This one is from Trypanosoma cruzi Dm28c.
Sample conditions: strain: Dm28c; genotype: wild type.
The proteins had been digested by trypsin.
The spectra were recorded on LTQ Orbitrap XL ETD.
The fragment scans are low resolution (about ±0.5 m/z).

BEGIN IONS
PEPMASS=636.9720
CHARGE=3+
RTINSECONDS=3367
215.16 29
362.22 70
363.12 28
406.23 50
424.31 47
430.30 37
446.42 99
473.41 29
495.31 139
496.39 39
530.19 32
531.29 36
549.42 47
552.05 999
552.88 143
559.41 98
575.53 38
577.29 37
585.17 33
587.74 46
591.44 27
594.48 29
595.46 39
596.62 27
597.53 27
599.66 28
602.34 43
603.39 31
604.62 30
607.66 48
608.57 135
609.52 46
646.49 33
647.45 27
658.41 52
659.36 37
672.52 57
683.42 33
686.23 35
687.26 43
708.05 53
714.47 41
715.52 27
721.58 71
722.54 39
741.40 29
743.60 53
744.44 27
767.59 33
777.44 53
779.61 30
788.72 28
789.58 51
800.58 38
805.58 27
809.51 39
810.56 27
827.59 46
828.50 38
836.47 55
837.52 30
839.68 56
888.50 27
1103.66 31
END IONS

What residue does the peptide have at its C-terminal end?
That is lysine (K).

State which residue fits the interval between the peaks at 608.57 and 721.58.
The distance between the peaks is 113.01, which fits the residue mass of leucine or isoleucine (L/I), 113.08.

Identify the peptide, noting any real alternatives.
AC[+57.0215]TPDLTEGQDLLANYK (high, 99%)

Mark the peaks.
mz,ion
424.31,y3
430.30,b4
495.31,y4
496.39,y4 iso1
591.44,y5-NH3
608.57,y5
609.52,y5 iso1
658.41,b6
721.58,y6
722.54,y6 iso1
741.40,b7-H2O
836.47,y7
837.52,y7 iso1
839.68,y15 2+
888.50,b8